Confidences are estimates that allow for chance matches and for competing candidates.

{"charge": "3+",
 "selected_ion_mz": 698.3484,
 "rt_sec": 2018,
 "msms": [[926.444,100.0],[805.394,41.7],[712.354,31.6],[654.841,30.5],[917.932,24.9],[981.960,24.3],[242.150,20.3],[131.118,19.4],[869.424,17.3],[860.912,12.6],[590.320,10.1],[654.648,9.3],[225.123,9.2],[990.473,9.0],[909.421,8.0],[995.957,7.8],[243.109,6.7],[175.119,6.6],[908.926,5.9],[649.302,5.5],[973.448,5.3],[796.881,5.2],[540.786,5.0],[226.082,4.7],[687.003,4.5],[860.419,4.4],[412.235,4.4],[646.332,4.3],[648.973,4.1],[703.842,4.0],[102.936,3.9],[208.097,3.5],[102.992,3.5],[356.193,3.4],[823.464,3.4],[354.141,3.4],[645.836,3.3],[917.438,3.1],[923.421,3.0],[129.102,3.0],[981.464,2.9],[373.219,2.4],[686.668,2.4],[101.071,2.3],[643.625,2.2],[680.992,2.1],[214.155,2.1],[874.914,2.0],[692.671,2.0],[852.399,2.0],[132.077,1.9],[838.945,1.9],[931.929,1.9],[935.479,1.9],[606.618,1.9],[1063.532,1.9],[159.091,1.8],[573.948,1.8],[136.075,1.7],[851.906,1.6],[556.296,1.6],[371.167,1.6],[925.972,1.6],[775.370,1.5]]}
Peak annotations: 101.07 -> imm. Q | 159.09 -> imm. W | 175.12 -> y_1 | 214.16 -> a_2 | 225.12 -> b_2-NH3 | 242.15 -> b_2 | 243.11 -> internal QN | 356.19 -> b_3 | 371.17 -> internal QNQ | 412.24 -> y_6(2+) | 540.79 -> y_8(2+) | 556.30 -> y_4-NH3 | 590.32 -> y_9(2+) | 645.84 -> y_10-H2O(2+) | 646.33 -> y_10-NH3(2+) | 654.84 -> y_10(2+) | 692.67 -> precursor-NH3(3+) | 703.84 -> y_11-NH3(2+) | 712.35 -> y_11(2+) | 796.88 -> y_12-NH3(2+) | 805.39 -> y_12(2+) | 823.46 -> y_6 | 860.42 -> y_13-H2O(2+) | 860.91 -> y_13-NH3(2+) | 869.42 -> y_13(2+) | 917.44 -> y_14-H2O(2+) | 917.93 -> y_14-NH3(2+) | 926.44 -> y_14(2+) | 935.48 -> y_7-NH3 | 981.46 -> y_15-H2O(2+) | 981.96 -> y_15-NH3(2+) | 990.47 -> y_15(2+) | 1063.53 -> y_8-NH3
Candidates, best first:
  IQNQWDEVQEHLQNRR (prob. 0.99)
Mods: none
Molecular formula: C88H137N31O29
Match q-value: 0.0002
From protein: Dystrophin (DMD, P11532)
Organism: Homo sapiens
Observed mass: 2092.023 Da
Stretches of unproven order: Q9-E10, H11-R15

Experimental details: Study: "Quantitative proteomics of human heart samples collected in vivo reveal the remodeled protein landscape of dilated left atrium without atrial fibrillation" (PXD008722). Origin (species): Homo sapiens. Sample details: material: right atrium biopsy; clinical group: mitral valve regurgitation; fraction: 5. Proteolytic enzyme: trypsin. Fragmentation by HCD; spectra measured on Q Exactive.